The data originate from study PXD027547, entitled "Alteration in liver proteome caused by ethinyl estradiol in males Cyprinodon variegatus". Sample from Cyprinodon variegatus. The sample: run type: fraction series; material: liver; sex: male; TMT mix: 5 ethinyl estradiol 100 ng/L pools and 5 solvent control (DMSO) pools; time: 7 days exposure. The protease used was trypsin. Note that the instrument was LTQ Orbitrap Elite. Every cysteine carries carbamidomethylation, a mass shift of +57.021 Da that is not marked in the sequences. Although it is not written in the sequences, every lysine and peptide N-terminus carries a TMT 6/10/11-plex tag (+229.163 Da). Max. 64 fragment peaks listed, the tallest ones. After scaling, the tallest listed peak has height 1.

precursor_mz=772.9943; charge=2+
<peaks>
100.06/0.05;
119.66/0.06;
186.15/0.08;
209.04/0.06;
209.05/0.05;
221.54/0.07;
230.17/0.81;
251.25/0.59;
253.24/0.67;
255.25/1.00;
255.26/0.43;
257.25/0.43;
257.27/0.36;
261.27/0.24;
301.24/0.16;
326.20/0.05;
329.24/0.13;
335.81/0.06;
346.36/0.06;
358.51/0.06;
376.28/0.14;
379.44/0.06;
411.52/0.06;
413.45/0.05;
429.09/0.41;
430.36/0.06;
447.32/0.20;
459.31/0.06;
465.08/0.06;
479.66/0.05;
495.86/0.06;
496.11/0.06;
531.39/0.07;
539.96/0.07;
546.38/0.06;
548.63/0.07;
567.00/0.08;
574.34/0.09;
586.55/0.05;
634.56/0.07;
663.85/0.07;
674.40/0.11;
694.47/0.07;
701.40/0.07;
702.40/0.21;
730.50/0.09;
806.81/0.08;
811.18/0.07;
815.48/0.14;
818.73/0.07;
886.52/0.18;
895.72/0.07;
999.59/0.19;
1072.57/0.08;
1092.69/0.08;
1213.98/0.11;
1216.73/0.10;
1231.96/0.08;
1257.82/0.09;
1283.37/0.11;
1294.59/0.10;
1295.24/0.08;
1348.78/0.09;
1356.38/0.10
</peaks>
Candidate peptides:
* VGTSQIALVAK, probability 0.99
Precursor mass error: +2.4 ppm
Share of listed intensity explained: 28%
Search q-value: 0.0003
Measured neutral mass: 1543.974 Da
Ion assignments: 230.17: cleaved tag, 702.40: b5, 447.32: y2, 999.59: b8, 886.52: b7, 301.24: a1, 376.28: y1, 815.48: b6, 329.24: b1, 674.40: a5, 1216.73: y10, 730.50: y5, 574.34: b4, 546.38: y3, 459.31: a3